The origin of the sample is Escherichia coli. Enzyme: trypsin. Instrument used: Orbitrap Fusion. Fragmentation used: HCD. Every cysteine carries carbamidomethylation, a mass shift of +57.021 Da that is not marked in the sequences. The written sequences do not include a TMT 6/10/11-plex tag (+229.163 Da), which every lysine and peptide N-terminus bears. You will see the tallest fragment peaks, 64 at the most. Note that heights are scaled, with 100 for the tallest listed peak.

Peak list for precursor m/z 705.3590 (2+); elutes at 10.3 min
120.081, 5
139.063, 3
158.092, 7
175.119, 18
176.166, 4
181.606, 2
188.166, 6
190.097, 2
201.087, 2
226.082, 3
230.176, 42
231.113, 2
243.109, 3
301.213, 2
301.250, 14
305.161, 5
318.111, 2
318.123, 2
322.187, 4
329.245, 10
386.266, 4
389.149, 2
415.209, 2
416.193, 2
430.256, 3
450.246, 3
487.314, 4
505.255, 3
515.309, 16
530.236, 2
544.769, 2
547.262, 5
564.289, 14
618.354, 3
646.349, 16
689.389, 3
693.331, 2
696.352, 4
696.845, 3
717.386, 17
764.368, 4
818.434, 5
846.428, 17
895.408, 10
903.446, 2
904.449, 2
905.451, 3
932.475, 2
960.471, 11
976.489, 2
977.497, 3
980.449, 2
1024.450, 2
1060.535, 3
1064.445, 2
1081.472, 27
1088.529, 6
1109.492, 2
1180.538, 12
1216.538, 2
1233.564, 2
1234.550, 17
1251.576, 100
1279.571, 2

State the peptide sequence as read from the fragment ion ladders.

Taking the precursor at m/z 705.3590 with its charge of 2+, we get a neutral mass of 1408.703 Da.

y ladder, starting at 19.018 for water plus a proton, read from the C-terminus:
y1 175.119: +156.101 = R
y2 322.187: +147.068 = F
y3 450.246: +128.059 = Q
y4 564.289: +114.043 = N
y5 693.331: +129.042 = E
y6 764.368: +71.037 = A
y7 895.408: +131.040 = M
y8 1024.450: +129.042 = E
y9 1081.472: +57.022 = G
From the last y ion to the whole peptide (MH+): 328.24 = V with the terminal +229.16

b ions, from the N-terminus, starting at a proton (1.007):
b? 646.349: +645.342 = a stretch of undetermined residues
b? 717.386: +71.037 = A
b? 846.428: +129.042 = E
b? 960.471: +114.043 = N
b? 1088.529: +128.058 = Q
End of the b ladder to MH+ - H2O: 303.17 = a gap that could be F + R

Calculated mass 1408.697 Da; matched peptide VGEMAENQFR.

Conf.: high, 99%
Annotation:
- 120.081: Imm-F
- 158.092: y1-17
- 175.119: y1
- 201.087: internal AE
- 243.109: internal NQ
- 305.161: y2-17
- 318.111: internal GEM
- 322.187: y2
- 389.149: internal GEMA
- 450.246: y3
- 547.262: y4-17
- 564.289: y4
- 646.349: b4
- 689.389: a5
- 693.331: y5
- 696.352: p-18^2
- 696.845: p-17^2
- 717.386: b5
- 764.368: y6
- 846.428: b6
- 895.408: y7
- 932.475: a7
- 960.471: b7
- 1024.450: y8
- 1060.535: a8
- 1064.445: y9-17
- 1081.472: y9
- 1088.529: b8